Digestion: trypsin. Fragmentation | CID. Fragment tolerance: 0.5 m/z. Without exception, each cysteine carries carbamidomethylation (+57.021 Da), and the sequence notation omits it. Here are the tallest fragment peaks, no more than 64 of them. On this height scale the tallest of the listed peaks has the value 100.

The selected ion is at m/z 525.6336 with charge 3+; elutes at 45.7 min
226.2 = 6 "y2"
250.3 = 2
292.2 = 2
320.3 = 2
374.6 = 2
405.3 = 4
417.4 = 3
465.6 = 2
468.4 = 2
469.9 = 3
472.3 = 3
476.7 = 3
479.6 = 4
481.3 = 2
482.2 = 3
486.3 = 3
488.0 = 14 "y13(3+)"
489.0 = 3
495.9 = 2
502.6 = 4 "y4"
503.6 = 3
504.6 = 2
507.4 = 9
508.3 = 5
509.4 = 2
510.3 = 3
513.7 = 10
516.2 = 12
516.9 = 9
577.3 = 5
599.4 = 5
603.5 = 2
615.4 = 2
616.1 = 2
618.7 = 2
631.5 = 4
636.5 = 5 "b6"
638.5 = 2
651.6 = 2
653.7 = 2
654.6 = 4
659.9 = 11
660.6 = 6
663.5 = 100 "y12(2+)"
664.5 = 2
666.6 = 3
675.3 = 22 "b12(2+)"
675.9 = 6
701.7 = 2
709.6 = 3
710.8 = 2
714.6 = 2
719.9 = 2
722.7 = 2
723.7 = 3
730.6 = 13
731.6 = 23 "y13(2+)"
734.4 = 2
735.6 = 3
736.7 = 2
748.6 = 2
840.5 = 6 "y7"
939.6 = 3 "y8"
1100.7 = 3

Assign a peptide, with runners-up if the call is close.
IK[Label:13C(6)15N(2)]GDTIVSDK[Label:13C(6)15N(2)]FEAK[Label:13C(6)15N(2)] - 99%

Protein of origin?
DUF5067 domain-containing protein (NWMN_0753, A0A0H3K6U8), residues 59 to 72.

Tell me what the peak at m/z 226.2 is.
It is y2 at m/z 226.2: the last 2 residues (AK), charge 1+.